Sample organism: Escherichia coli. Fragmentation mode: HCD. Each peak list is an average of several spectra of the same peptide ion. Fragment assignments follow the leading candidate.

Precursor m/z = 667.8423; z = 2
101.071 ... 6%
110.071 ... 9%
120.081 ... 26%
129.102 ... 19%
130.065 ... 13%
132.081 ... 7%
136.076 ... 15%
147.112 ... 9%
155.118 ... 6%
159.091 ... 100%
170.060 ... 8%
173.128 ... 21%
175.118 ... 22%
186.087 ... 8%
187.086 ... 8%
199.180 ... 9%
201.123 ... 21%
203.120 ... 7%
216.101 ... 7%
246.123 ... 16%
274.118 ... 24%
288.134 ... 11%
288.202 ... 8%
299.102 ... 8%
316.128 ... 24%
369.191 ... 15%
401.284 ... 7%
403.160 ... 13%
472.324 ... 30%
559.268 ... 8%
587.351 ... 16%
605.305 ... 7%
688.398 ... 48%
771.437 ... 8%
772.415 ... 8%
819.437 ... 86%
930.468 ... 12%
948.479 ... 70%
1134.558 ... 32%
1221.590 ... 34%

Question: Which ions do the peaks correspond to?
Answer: y1 +R (175.12), y2 +L (288.20), y3 +L (401.28), y4 +A (472.32), y5 +D (587.35), y6 +T (688.40), y7 +M (819.44), y8 +E (948.48), y9 +W (1134.56), y10 +S (1221.59), b2 +IS (201.12), y8-18 (930.47), y9-17^2 (559.27), b3-18 (369.19), a2 (173.13), int SW-28 (246.12), int SW (274.12), int WE-28 (288.13), int WE (316.13), int SWE (403.16), W immonium (159.09)

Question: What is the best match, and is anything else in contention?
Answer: ISWEMTDALLR [99%]

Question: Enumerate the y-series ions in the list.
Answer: y1, y2, y3, y4, y5, y6, y7, y8, y9 and y10.